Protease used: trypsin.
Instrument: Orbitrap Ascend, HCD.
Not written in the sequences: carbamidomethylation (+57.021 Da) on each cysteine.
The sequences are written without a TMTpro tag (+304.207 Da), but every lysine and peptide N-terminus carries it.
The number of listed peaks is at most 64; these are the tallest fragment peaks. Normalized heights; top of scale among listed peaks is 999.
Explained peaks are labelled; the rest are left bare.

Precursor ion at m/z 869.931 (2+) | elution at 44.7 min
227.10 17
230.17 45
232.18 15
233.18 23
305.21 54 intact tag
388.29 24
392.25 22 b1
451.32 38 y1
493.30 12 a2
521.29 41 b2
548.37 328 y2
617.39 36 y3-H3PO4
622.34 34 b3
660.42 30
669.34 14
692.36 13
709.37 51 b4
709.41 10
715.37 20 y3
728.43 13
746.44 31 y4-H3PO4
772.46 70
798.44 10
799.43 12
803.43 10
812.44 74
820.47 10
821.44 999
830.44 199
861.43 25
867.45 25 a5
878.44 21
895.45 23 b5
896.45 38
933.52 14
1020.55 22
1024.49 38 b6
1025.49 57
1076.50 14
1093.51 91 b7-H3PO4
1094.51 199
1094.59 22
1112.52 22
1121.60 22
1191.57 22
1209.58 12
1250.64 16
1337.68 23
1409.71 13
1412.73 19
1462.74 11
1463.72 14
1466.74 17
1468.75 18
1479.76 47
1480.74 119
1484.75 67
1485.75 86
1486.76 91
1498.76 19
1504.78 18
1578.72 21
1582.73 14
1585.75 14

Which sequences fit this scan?
SETSWES[+79.9663]PK - 99%

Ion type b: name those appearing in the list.
b1, b2, b3, b4, b5 and b6.